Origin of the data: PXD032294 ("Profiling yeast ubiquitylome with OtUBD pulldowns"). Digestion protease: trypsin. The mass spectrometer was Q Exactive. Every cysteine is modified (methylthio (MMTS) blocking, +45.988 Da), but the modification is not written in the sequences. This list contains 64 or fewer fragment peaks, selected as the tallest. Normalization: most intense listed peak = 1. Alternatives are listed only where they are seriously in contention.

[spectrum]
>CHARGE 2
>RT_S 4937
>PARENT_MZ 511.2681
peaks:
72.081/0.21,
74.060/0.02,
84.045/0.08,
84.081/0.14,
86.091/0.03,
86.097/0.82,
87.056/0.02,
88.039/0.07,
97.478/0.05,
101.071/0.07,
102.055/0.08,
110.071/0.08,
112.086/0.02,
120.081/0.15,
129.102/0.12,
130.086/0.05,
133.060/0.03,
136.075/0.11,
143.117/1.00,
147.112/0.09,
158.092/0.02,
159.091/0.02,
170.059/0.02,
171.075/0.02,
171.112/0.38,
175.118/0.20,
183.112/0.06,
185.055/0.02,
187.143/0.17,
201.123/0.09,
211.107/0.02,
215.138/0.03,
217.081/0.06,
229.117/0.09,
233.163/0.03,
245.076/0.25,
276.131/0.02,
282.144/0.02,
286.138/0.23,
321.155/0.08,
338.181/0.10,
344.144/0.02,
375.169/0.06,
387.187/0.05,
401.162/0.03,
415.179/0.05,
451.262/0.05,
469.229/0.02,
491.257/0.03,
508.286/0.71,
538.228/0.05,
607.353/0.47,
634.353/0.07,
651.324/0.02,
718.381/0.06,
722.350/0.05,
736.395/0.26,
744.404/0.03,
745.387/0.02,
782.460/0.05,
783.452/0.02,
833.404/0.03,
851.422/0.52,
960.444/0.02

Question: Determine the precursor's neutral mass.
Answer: Taking the proton mass 1.00728 off the m/z and then multiplying by 2 gives 1020.522 Da.

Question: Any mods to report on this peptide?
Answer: No, none.

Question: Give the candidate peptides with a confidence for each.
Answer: GLDEVGLYR
Conf.: 0.99

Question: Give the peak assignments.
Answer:
* 175.118 = y_1
* 338.181 = y_2
* 451.262 = y_3
* 508.286 = y_4
* 607.353 = y_5
* 736.395 = y_6
* 851.422 = y_7
* 171.112 = b_2
* 286.138 = b_3
* 415.179 = b_4
* 158.092 = y_1-17
* 321.155 = y_2-17
* 491.257 = y_4-17
* 718.381 = y_6-18
* 833.404 = y_7-18
* 143.117 = a_2
* 387.187 = a_4
* 201.123 = LD-28 internal
* 217.081 = DE-28 internal
* 229.117 = LD internal
* 245.076 = DE internal
* 344.144 = DEV internal
* 401.162 = DEVG internal
* 72.081 = imm(V)
* 84.045 = imm(E-18)
* 86.097 = imm(L/I)
* 88.039 = imm(D)
* 102.055 = imm(E)
* 112.086 = imm(R-17)
* 136.075 = imm(Y)

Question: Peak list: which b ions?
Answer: b2, b3 and b4.

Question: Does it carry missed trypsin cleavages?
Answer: No missed sites.